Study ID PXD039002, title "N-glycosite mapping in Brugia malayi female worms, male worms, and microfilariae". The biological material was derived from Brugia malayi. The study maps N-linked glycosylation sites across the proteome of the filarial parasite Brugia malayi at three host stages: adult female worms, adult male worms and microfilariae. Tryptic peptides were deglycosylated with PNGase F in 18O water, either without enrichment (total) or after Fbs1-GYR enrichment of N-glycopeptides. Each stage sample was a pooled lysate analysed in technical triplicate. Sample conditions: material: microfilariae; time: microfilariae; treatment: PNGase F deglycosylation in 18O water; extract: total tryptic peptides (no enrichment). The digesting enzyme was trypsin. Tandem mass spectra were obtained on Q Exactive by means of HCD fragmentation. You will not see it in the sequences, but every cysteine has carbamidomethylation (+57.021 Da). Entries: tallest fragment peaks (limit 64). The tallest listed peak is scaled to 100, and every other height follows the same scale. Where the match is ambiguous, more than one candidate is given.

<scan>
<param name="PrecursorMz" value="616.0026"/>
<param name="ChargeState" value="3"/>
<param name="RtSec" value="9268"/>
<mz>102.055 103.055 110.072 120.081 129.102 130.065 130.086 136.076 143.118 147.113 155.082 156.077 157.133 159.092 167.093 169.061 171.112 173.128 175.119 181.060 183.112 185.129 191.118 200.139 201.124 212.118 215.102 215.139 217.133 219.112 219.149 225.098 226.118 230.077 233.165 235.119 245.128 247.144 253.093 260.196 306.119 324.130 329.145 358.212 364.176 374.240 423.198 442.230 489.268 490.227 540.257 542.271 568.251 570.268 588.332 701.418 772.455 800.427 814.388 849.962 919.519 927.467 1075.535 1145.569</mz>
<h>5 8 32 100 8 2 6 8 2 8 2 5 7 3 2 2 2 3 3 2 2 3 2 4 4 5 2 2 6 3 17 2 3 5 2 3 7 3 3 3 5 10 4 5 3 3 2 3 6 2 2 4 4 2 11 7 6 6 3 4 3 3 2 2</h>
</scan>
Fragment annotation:
y1 147.11
y2 260.20
y3 374.24
y4 489.27
y5 588.33
y6 701.42
y7 772.46
y8 919.52
y14²⁺ 800.43
y15²⁺ 849.96
b2 247.14
b5 570.27
b7 814.39
b8 927.47
b10 1145.57
y1-H2O 129.10
y1-NH3 130.09
a2 219.15
a5 542.27
int VA-CO 143.12
int AI-CO 157.13
int VA 171.11
int AI 185.13
int FA-CO 191.12
int VD 215.10
int PF-CO 217.13
int FA 219.11
int DH-CO 225.10
int DN 230.08
int HP 235.12
int PF 245.13
int DH 253.09
int ADH 324.13
int VDN 329.15
int PFL 358.21
int VADH 423.20
int IVDN 442.23
H immonium 110.07
F immonium 120.08
First choice: FVADHPFLFAIVDNLK, very strong
Molecular formula: C90H132N20O22
Theoretical neutral mass: 1844.9825 Da
Mass error: +1.9 ppm
Explained intensity: 78%
Backbone bonds with an ion: 12 of 15